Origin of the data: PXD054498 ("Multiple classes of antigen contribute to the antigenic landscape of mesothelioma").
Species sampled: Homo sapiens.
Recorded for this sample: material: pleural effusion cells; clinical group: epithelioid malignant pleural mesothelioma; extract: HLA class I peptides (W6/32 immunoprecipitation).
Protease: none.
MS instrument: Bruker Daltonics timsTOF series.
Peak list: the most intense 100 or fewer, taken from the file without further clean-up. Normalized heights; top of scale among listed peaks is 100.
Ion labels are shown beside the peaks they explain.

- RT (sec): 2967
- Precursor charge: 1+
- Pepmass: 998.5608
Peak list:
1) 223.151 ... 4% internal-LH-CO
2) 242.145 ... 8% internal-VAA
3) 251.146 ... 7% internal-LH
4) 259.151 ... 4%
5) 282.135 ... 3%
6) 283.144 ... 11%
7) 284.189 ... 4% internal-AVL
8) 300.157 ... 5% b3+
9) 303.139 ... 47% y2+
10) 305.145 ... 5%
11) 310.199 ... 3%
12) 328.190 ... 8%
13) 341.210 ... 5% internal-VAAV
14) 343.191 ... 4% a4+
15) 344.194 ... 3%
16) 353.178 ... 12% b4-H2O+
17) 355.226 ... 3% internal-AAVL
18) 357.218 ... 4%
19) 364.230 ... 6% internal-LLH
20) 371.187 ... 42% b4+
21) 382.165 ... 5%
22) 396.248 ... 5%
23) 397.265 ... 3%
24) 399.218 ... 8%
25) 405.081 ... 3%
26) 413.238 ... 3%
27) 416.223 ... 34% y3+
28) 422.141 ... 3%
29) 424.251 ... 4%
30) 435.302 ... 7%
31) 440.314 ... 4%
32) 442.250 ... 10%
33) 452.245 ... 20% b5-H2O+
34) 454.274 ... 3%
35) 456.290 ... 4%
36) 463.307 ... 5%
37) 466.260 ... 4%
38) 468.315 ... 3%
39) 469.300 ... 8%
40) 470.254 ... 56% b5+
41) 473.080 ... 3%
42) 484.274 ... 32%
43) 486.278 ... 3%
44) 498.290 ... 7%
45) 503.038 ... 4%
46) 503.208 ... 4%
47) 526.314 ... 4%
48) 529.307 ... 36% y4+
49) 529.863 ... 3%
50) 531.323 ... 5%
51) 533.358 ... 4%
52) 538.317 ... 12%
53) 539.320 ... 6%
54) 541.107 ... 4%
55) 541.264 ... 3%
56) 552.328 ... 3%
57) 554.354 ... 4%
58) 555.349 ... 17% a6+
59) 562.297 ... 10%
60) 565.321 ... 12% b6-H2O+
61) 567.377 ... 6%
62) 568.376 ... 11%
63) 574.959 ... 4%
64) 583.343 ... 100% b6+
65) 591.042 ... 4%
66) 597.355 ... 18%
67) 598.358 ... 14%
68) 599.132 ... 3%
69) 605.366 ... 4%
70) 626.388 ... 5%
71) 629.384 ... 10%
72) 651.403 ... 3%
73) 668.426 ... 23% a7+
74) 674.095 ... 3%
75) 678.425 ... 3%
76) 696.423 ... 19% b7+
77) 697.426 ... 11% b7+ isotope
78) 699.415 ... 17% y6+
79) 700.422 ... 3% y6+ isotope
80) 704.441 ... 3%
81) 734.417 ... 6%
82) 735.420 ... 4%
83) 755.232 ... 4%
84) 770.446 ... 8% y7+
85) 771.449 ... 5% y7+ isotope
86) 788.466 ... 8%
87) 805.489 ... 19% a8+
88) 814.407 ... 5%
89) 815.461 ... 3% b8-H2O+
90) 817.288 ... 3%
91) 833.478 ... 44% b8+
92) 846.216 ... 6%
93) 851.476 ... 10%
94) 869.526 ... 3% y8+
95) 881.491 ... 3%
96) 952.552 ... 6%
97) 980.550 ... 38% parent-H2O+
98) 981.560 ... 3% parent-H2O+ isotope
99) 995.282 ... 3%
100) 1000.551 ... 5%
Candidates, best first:
1. EVAAVLLHF [0.99]
Mods: none
Formula: C48H75N11O12
Calculated mass: 997.5597 Da
Error: -6.2 ppm
Share of listed intensity explained: 62%
Bonds covered: 8 of 8
Source protein: Exocyst complex component 5 (EXOC5, O00471)
Taxon: Homo sapiens
Observed mass: 997.554 Da